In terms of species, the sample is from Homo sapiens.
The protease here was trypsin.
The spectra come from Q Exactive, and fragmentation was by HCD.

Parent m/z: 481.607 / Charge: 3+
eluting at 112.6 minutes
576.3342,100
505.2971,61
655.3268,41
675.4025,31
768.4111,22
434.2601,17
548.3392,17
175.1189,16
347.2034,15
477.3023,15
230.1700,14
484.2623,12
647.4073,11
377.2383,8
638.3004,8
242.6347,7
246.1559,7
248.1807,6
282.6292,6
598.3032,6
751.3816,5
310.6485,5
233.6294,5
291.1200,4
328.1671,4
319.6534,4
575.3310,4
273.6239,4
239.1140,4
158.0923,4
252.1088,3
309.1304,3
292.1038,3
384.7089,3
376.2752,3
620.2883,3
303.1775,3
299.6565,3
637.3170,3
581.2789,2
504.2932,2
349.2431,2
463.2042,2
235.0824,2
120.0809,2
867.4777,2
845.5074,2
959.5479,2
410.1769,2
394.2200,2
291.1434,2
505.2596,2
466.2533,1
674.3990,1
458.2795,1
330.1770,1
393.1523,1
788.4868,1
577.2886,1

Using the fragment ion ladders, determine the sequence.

The precursor, m/z 481.607 with charge state 3+, has neutral mass 1441.799 Da.

y ladder (C-terminus first), start = water + proton (19.018):
y1 175.1189: +156.1011 = R
y2 246.1559: +71.0370 = A
y3 347.2034: +101.0475 = T
y4 484.2623: +137.0589 = H
y5 598.3032: +114.0409 = N
y6 655.3268: +57.0236 = G
y7 768.4111: +113.0843 = L/I
y8 867.4777: +99.0666 = V
Intact peptide (MH+) less the final y ion: 575.33 = an open gap

b-ion ladder, read starting at the N-terminus, from a single proton (1.007):
b1 377.2383: +376.2310 = F with the terminal +229.16
b2 434.2601: +57.0218 = G
b3 505.2971: +71.0370 = A
b4 576.3342: +71.0371 = A
b5 675.4025: +99.0683 = V
b6 788.4868: +113.0843 = L/I
b7 845.5074: +57.0206 = G
b8 959.5479: +114.0405 = N

Calculated mass 1441.799 Da; matched peptide [+229.1629]-FGAAVLGNHTAR. Caveat: nothing in these steps tells L from I.

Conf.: 99%
Labelled peaks: y1 175.1189, y2 246.1559, y3 347.2034, y4 484.2623, y4^2 242.6347, y5 598.3032, y5^2 299.6565, y6 655.3268, y6^2 328.1671, y7 768.4111, y7^2 384.7089, y8 867.4777, b1 377.2383, b2 434.2601, b3 505.2971, b4 576.3342, b5 675.4025, b6 788.4868, b7 845.5074, b8 959.5479, y1-17 158.0923, y3-17 330.1770, y4-18 466.2533, y4-18^2 233.6294, y5-17 581.2789, y5-17^2 291.1434, y6-18 637.3170, y6-17 638.3004, y6-17^2 319.6534, y7-17 751.3816, a1 349.2431, a3 477.3023, a4 548.3392, a5 647.4073, internal HT 239.1140, internal NH 252.1088, internal GNH 309.1304, internal GNHT 410.1769, imm. F 120.0809, cleaved tag 230.1700